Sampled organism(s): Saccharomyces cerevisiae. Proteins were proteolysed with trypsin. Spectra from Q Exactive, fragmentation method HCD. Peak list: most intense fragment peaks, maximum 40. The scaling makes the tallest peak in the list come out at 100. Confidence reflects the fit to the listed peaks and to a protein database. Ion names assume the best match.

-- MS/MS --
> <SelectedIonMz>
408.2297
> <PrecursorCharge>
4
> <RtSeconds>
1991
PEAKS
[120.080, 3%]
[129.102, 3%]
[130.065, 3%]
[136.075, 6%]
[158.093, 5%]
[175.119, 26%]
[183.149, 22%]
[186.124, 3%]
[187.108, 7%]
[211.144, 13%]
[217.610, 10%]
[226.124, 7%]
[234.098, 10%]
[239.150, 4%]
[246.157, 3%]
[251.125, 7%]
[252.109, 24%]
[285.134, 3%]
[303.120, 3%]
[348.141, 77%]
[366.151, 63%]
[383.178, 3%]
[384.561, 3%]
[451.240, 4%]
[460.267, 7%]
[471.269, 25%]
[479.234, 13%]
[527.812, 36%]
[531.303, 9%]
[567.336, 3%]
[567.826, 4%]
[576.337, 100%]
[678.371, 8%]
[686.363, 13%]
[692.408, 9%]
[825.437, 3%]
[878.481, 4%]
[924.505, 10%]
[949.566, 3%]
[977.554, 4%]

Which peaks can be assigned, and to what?
175.119  y1 +R
460.267  y3 +WV
686.363  y5 +PE
471.269  y7++ +VR
527.812  y8++ +I
576.337  y9++ +P
384.561  y9+++
252.109  b2 +HN
366.151  b3 +N
479.234  b4 +I
158.093  y1-NH3
825.437  y6-NH3
924.505  y7-NH3
567.336  y9-H2O++
567.826  y9-NH3++
234.098  b2-H2O
348.141  b3-H2O
451.240  a4
183.149  internal IP-CO
211.144  internal IP
692.408  internal PIVRPE

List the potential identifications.
1. HNNIPIVRPEWVR (very strong)

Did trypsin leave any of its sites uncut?
The peptide contains none.

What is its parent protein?
Chitin biosynthesis protein CHS5 (CHS5, Q12114), residues 234 to 246.